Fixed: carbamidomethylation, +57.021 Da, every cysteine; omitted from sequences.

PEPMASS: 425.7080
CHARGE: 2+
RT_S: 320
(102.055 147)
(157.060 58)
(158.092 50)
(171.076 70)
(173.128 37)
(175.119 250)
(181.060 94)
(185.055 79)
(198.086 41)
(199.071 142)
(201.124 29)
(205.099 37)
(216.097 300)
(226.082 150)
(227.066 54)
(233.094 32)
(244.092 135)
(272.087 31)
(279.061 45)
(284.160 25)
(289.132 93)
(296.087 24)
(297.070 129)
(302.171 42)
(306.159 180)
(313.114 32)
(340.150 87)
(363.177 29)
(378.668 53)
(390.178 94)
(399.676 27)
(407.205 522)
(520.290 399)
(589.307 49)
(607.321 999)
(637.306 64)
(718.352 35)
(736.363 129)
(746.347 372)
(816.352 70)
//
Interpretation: NESLTMR
How sure: near certain
Chemical formula: C33H59N11O13S; Calculated monoisotopic mass: 849.4015 Da; Mass error: -0.0 ppm; Matched intensity: 73%; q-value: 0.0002; Order taken from the database: none
Ions assigned:
  175.119 y1 +R
  306.159 y2 +M
  407.205 y3 +T
  520.290 y4 +L
  607.321 y5 +S
  736.363 y6 +E
  244.092 b2 +NE
  158.092 y1-NH3
  289.132 y2-NH3
  390.178 y3-NH3
  589.307 y5-H2O
  718.352 y6-H2O
  226.082 b2-H2O
  227.066 b2-NH3
  313.114 b3-H2O
  216.097 a2
  173.128 internal SL-CO
  201.124 internal SL
  205.099 internal TM-CO
  233.094 internal TM
  284.160 internal SLT-H2O
  302.171 internal SLT
  102.055 E immonium

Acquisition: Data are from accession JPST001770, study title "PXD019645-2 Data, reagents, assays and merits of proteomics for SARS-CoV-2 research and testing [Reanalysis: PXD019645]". Digestion enzyme: trypsin. The instrument in this experiment was Orbitrap Fusion Lumos.